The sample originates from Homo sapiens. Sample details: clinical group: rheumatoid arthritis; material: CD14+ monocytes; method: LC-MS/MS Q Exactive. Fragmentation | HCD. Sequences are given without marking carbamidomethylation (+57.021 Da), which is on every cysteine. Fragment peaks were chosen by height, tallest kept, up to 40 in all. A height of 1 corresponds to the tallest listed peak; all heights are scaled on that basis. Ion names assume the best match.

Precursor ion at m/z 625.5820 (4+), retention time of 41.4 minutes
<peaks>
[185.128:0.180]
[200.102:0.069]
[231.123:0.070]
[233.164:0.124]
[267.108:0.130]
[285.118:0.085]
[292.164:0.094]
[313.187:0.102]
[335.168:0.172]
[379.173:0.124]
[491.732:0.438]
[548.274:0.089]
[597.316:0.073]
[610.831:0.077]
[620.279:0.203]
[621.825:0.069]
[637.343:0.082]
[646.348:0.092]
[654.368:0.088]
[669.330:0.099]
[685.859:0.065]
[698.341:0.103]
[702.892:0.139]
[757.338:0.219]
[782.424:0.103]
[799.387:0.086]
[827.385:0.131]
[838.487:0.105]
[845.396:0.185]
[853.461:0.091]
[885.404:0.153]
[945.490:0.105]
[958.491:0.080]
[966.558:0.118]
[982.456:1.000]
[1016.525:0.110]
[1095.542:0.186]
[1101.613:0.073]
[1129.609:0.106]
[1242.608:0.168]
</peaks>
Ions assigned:
mz,ion
285.118,y2 +EH
669.330,y5 +LRD
335.168,y5++
885.404,y7 +SE
982.456,y8 +P
491.732,y8++
1095.542,y9 +L
548.274,y9++
1242.608,y10 +F
685.859,y11++ +K
185.128,b2 +LA
313.187,b3 +Q
838.487,b7
1129.609,b9 +QY
702.892,b11++ +KF
267.108,y2-H2O
1101.613,a9
200.102,int(AQ)
292.164,int(YK)
698.341,int(PSELRD)
Peptide: LAQIRQQQYKFLPSELRDEH (confidence 0.99)
Formula: C111H175N33O33
Theoretical neutral mass: 2498.3030 Da
Precursor error: -1.6 ppm
Matched intensity: 61%
Backbone bonds with an ion: 10 of 19
Precursor neutral mass: 2498.299 Da
Residues whose order the peaks leave open: L1-A2, I4-Q7, Q8-Y9, S14-E15, L16-D18, E19-H20